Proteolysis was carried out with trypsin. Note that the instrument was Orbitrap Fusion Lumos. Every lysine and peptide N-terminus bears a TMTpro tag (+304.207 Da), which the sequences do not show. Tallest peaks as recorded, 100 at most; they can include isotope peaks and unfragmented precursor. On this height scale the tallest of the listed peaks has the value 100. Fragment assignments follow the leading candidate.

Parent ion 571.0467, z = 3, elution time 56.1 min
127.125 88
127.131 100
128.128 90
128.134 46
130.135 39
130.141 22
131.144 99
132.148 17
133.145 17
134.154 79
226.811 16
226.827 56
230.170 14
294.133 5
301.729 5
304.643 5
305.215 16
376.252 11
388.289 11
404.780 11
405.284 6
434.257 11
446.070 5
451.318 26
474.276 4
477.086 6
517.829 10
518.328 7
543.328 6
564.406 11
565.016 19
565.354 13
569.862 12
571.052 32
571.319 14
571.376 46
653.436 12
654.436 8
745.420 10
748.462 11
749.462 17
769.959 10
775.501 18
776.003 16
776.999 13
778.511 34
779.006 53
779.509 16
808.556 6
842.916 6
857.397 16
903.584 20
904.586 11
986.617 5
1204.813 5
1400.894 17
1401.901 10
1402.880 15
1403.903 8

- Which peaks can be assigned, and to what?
  127.125 [tag reporter], 127.131 [tag reporter], 128.128 [tag reporter], 128.134 [tag reporter], 130.135 [tag reporter], 130.141 [tag reporter], 131.144 [tag reporter], 132.148 [tag reporter], 133.145 [tag reporter], 134.154 [tag reporter], 305.215 [tag ion], 376.252 [b1], 404.780 [b2^2], 405.284 [b2^2 iso1], 451.318 [y1], 517.829 [b4^2], 518.328 [b4^2 iso1], 564.406 [y2], 571.052 [precursor^3], 808.556 [b2], 903.584 [y5], 904.586 [y5 iso1]

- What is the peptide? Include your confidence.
  1) AKPEIIK | firm

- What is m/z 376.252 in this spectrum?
  The ion observed at m/z 376.252 is b1. It represents the first residue (A), charge 1+.